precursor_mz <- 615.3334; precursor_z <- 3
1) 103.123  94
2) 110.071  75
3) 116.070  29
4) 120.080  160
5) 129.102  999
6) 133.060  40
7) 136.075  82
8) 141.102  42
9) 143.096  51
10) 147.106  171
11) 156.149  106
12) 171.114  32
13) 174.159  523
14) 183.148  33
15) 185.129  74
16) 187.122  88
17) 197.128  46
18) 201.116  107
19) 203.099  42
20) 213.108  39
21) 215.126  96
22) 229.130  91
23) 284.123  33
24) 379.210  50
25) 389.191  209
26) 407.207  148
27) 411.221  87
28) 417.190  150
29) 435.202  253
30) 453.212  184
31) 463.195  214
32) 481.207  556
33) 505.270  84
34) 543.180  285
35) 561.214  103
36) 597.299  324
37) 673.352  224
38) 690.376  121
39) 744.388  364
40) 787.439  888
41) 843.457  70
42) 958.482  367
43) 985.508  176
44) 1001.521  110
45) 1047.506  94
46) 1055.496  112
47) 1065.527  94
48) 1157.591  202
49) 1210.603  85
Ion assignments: [(787.439, "y7"), (1001.521, "y9"), (673.352, "b7"), (744.388, "b8"), (843.457, "b9"), (958.482, "b10"), (129.102, "y1-H2O"), (411.221, "VDVP internal")]
Sequences that fit:
- KATETAAAVDVPALEMVK [very likely, 90%]
Elemental formula: C80H138N20O27S; Monoisotopic mass: 1842.9761 Da; Matched intensity: 36%; Cleavages seen: 5 of 17; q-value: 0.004; Residues whose order the peaks leave open: K1-A7, P12-K18

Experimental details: Protein cleavage by trypsin.